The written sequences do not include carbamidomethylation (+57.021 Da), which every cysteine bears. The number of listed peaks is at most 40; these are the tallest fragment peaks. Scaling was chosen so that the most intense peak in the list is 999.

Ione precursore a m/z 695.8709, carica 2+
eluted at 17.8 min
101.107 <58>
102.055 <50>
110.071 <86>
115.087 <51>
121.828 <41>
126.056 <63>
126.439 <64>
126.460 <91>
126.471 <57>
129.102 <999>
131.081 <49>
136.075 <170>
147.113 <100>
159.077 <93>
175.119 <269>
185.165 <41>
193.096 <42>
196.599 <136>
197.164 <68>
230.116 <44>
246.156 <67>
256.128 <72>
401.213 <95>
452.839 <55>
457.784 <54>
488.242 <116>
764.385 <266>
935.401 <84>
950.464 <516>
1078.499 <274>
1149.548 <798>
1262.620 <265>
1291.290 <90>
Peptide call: KLAQGEYISPER
Confidence: 99%
Next best: none close
Molecular formula: C61H99N17O20
Theoretical neutral mass: 1389.7252 Da
Matched intensity: 54%
From protein: AMP-dependent synthetase/ligase domain-containing protein (SMACR_02381, A0A8S8ZQL4)
Residues: 552-563
Fragment annotation: 175.119 y1, 401.213 y3, 488.242 y4, 764.385 y6, 950.464 y8, 1078.499 y9, 1149.548 y10, 1262.620 y11, 101.107 a1, 102.055 immonium E, 136.075 immonium Y

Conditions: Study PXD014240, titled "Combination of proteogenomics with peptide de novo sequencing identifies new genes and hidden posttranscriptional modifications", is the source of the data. The biological source of the sample is Sordaria macrospora. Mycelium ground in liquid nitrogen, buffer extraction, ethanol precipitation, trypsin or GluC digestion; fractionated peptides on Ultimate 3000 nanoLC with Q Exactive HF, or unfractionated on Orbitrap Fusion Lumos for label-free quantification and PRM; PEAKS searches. Digestion of the proteins employed trypsin.